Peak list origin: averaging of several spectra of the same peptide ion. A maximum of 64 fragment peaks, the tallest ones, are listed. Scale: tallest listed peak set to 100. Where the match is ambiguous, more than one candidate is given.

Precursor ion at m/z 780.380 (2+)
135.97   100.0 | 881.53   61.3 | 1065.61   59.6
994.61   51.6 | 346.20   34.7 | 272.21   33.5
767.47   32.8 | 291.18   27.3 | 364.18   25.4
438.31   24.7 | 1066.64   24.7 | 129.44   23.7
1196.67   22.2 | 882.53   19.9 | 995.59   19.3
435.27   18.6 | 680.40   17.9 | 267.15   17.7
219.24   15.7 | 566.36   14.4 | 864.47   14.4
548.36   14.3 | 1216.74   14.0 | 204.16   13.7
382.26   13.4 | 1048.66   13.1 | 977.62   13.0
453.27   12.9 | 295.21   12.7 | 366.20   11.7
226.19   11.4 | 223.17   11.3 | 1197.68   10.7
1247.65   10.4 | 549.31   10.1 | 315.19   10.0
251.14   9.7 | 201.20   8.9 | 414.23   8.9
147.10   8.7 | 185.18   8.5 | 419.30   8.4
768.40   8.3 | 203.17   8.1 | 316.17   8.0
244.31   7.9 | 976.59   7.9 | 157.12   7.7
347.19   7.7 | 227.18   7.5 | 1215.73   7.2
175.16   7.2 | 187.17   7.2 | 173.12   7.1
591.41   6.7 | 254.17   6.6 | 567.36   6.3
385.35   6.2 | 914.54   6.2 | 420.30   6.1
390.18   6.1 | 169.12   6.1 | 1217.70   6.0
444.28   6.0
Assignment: LSYMALNSNQFSGK 99%
Modified residues: none
Calculated monoisotopic mass: 1558.7450 Da
Backbone bonds with an ion: 11 of 13
Order not fixed by the main ion series: L1-S2, N9-Q10
Peak annotations:
135.97   100.0 <imm Y> | 881.53   61.3 <y(8)> | 1065.61   59.6 <y(10)>
994.61   51.6 <y(9)> | 346.20   34.7 <b(3)-H2O> | 272.21   33.5 <unknown>
767.47   32.8 <y(7)> | 291.18   27.3 <y(3)> | 364.18   25.4 <b(3)>
438.31   24.7 <y(4)> | 1066.64   24.7 <y(10) iso1> | 129.44   23.7 <unknown>
1196.67   22.2 <y(11)> | 882.53   19.9 <y(8) iso1> | 995.59   19.3 <y(9) iso1>
435.27   18.6 <unknown> | 680.40   17.9 <y(6)> | 267.15   17.7 <unknown>
219.24   15.7 <unknown> | 566.36   14.4 <b(5) or y(5)> | 864.47   14.4 <y(8)-NH3>
548.36   14.3 <b(5)-H2O or y(5)-H2O> | 1216.74   14.0 <unknown> | 204.16   13.7 <y(2)>
382.26   13.4 <unknown> | 1048.66   13.1 <y(10)-NH3> | 977.62   13.0 <y(9)-NH3 or b(9)-NH3>
453.27   12.9 <unknown> | 295.21   12.7 <unknown> | 366.20   11.7 <unknown>
226.19   11.4 <unknown> | 223.17   11.3 <unknown> | 1197.68   10.7 <y(11) iso1>
1247.65   10.4 <unknown> | 549.31   10.1 <unknown> | 315.19   10.0 <unknown>
251.14   9.7 <unknown> | 201.20   8.9 <b(2)> | 414.23   8.9 <unknown>
147.10   8.7 <y(1)> | 185.18   8.5 <unknown> | 419.30   8.4 <unknown>
768.40   8.3 <y(7) iso1> | 203.17   8.1 <unknown> | 316.17   8.0 <unknown>
244.31   7.9 <unknown> | 976.59   7.9 <unknown> | 157.12   7.7 <unknown>
347.19   7.7 <unknown> | 227.18   7.5 <unknown> | 1215.73   7.2 <unknown>
175.16   7.2 <unknown> | 187.17   7.2 <y(2)-NH3> | 173.12   7.1 <a(2)>
591.41   6.7 <unknown> | 254.17   6.6 <unknown> | 567.36   6.3 <unknown>
385.35   6.2 <unknown> | 914.54   6.2 <unknown> | 420.30   6.1 <unknown>
390.18   6.1 <unknown> | 169.12   6.1 <unknown> | 1217.70   6.0 <unknown>
444.28   6.0 <unknown>

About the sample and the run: Species sampled: Zea mays. Spectra were acquired by HCD fragmentation. Fragment m/z values are accurate only to about 0.5.